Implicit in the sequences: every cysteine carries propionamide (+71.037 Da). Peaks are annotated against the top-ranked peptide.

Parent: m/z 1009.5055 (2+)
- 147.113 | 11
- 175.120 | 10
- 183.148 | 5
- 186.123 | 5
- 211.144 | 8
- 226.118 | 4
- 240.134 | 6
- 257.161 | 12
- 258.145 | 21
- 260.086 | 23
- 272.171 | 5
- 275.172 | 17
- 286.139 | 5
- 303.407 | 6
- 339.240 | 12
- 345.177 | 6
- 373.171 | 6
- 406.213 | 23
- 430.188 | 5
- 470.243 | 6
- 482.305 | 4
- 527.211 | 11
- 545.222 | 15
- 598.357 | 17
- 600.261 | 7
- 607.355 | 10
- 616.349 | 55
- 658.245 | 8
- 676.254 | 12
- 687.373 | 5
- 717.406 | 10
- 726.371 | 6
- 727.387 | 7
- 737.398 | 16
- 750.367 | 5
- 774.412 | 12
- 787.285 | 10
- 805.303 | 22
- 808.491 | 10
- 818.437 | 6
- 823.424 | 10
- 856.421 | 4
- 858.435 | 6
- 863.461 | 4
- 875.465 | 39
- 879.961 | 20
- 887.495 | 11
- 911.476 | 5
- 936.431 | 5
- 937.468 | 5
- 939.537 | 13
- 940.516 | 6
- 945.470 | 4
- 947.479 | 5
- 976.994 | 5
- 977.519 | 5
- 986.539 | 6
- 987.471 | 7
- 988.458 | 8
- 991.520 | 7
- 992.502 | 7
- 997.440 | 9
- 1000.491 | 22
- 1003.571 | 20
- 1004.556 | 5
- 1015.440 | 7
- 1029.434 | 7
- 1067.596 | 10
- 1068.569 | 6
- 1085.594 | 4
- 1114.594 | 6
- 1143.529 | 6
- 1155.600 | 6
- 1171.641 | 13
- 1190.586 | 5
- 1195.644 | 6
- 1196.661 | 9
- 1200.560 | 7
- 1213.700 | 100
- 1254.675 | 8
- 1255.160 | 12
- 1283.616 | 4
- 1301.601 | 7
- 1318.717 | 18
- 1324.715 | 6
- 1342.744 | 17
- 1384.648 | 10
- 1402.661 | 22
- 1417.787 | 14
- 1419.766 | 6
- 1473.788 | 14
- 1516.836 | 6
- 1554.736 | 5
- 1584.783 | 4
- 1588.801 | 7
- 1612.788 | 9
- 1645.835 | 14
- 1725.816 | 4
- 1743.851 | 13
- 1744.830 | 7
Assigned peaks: y1 +K at 147.11 | y2 +Q at 275.17 | y3 +M at 406.21 | y5 +PL at 616.35 | y6 +T at 717.41 | y7 +T at 818.44 | y8 +G at 875.47 | y9 +K at 1003.57 | y11 +PL at 1213.70 | y11(2+) at 607.36 | y12 +E at 1342.74 | y13 +M at 1473.79 | y13(2+) at 737.40 | y14 +D at 1588.80 | y15 +G at 1645.84 | y15(2+) at 823.42 | y16(2+) +L at 879.96 | y17(2+) +D at 937.47 | b3 +SGD at 260.09 | b4 +L at 373.17 | b5 +G at 430.19 | b6 +D at 545.22 | b7 +M at 676.25 | b8 +E at 805.30 | b10 +PL at 1015.44 | b11 +K at 1143.53 | b12 +G at 1200.56 | b13 +T at 1301.60 | b14 +T at 1402.66 | b15(2+) +P at 750.37 | b16 +L at 1612.79 | b17 +M at 1743.85 | b18(2+) +Q at 936.43 | y2-18 at 257.16 | y2-17 at 258.15 | y8-17 at 858.44 | y9-17 at 986.54 | y11-17 at 1196.66 | y11-18(2+) at 598.36 | y12-18 at 1324.72 | b6-18 at 527.21 | b7-18 at 658.25 | b8-18 at 787.29 | b10-18 at 997.44 | b13-18 at 1283.62 | b14-18 at 1384.65 | b17-18 at 1725.82 | a4 at 345.18 | prec-18(2+) at 1000.49 | int PL-28 at 183.15 | int KG at 186.12 | int PL at 211.14 | int GDL at 286.14 | int PLK at 339.24 | int PLMQ at 470.24
Proposed sequence: SGDLGDMEPLKGTTPLMQK
Estimated confidence: 0.99
Source protein: Isoform 1AC of Catenin delta-1 (CTNND1, O60716-3) | Residues: 920-938 | Organism: Homo sapiens

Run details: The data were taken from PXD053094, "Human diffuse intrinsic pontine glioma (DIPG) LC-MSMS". The sample was obtained from Homo sapiens. Recorded for this sample: material: anti-Flag immunoprecipitate from whole-cell lysate; extract: Flag affinity pull-down, SDS-PAGE gel bands. The peptides come from proteins digested with trypsin. Peptides were fragmented with HCD and the spectra were recorded on Q Exactive HF.